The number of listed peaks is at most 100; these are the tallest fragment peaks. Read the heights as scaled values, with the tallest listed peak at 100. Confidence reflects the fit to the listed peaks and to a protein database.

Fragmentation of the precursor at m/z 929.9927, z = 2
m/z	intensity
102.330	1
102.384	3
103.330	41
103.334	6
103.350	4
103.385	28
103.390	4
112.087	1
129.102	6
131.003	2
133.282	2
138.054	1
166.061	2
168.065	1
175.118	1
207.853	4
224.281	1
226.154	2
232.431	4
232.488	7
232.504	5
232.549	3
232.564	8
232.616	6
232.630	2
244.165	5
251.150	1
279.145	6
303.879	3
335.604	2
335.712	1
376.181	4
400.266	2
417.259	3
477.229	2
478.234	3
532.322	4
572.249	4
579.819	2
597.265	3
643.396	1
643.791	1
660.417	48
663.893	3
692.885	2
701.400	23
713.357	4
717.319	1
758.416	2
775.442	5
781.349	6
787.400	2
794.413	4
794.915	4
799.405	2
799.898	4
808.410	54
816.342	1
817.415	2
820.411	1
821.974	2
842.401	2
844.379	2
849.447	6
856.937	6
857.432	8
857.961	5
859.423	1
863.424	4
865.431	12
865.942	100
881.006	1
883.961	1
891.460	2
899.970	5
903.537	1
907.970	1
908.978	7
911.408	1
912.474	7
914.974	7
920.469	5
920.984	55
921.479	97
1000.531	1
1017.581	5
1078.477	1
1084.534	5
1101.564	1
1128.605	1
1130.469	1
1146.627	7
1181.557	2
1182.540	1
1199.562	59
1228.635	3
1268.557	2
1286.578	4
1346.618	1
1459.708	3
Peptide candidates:
- GSPSEVRENKDFIRPK [high, 99%]
Chemical formula: C80H131N25O26
Mass error: +0.6 ppm
Bonds covered: 11 of 15
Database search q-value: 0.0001
Protein match: Serine/threonine-protein kinase DCLK1 (DCLK1, O15075)
Organism: Homo sapiens
Precursor neutral mass: 1857.971 Da
Order not fixed by the main ion series: G1-S2, P3-E5, V6-R7
Interpreted peaks:
m/z 921.479: precursor-NH3²⁺
m/z 1199.562: b11
m/z 920.984: precursor-H2O²⁺
m/z 808.410: b14²⁺
m/z 660.417: y5
m/z 701.400: y11²⁺
m/z 857.432: b15²⁺ 13C
m/z 1146.627: y9
m/z 856.937: b15²⁺
m/z 129.102: y1-H2O
m/z 849.447: y14-NH3²⁺
m/z 857.961: y14²⁺
m/z 1084.534: b10
m/z 1017.581: y8
m/z 244.165: y2
m/z 775.442: y6
m/z 799.898: b14-NH3²⁺
m/z 713.357: b7
m/z 417.259: internal FIR
m/z 1459.708: b13
m/z 1181.557: b11-H2O
m/z 799.405: b14-H2O²⁺
m/z 692.885: y11-NH3²⁺
m/z 758.416: y6-NH3
m/z 400.266: y3
m/z 226.154: y2-H2O
m/z 842.401: b8
m/z 1128.605: y9-H2O
m/z 1346.618: b12
m/z 903.537: y7
m/z 1182.540: b11-NH3
m/z 643.396: y5-NH3
m/z 112.087: imm R-NH3

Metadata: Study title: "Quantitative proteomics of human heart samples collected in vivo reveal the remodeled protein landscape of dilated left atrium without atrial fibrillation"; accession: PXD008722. Sample: Homo sapiens. Experimental condition: material: right atrium biopsy; clinical group: mitral valve regurgitation; fraction: 3. Proteins were cut into peptides with trypsin. The measurements used Q Exactive as the mass spectrometer and HCD for fragmentation.